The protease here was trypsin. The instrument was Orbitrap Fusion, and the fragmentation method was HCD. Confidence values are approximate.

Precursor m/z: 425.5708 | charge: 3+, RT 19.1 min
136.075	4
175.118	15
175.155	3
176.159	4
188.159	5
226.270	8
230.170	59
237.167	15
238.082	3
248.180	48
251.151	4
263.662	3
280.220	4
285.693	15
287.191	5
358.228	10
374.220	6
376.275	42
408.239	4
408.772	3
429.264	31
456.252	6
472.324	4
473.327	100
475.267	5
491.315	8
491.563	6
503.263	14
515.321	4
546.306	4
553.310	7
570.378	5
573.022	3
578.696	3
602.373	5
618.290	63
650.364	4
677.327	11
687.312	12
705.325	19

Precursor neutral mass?
1273.691 Da. Working: subtract the proton mass 1.00728 from the m/z, then multiply by 3.

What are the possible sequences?
[+229.1629]-GSEDSPPK[+229.1629]
ID confidence: 99%
Not ruled out: none

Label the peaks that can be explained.
y1 376.275
y2 473.327
y2²⁺ 237.167
y3 570.378
y3²⁺ 285.693
b1 287.191
b2 374.220
b3 503.263
b4 618.290
b5 705.325
b5-H2O 687.312
a3 475.267
a5 677.327
cleaved tag 230.170

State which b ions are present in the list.
b1, b2, b3, b4 and b5.

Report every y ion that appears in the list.
y1, y2 and y3.

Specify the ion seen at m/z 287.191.
m/z 287.191 is assigned as b1, that is, the first residue (G), charge 1+.